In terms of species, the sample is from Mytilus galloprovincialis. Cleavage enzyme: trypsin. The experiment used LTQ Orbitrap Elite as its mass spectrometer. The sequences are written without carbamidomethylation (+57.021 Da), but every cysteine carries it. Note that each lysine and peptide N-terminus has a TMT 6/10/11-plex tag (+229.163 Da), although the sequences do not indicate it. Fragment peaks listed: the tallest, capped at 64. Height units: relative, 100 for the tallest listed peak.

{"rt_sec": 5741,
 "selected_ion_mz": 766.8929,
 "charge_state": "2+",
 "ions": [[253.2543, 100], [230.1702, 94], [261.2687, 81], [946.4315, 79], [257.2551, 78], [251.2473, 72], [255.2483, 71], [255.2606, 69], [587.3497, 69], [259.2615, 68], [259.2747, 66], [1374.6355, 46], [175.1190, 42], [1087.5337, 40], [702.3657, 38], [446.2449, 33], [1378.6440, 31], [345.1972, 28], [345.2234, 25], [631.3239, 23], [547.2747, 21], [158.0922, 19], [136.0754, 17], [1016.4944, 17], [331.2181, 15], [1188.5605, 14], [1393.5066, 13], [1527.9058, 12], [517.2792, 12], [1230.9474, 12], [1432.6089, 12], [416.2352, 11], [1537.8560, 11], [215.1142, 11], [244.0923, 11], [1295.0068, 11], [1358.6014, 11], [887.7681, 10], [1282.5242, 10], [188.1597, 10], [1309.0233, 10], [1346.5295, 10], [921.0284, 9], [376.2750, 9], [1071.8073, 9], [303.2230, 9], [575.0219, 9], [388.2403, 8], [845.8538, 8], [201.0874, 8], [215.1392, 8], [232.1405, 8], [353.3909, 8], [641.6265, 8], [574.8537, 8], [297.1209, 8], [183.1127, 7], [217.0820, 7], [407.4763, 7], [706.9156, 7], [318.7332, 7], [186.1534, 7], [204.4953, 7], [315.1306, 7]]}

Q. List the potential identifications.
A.
#1 TDAGGAEDLEIGR: 99%

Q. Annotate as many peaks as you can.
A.
tag ion	230.1702
b8+	946.4315
y5+	587.3497
y1+	175.1190
y11+	1087.5337
b6+	702.3657
b2+	446.2449
y3+	345.2234
b5+	631.3239
y1-NH3+	158.0922
y10+	1016.4944
b1+	331.2181
b10+	1188.5605
b3+	517.2792
y2-NH3+	215.1142
internal-DAG	244.0923
a1+	303.2230
y2+	232.1405
internal-GGAE	315.1306

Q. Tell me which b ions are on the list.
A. b1, b2, b3, b5, b6, b8 and b10.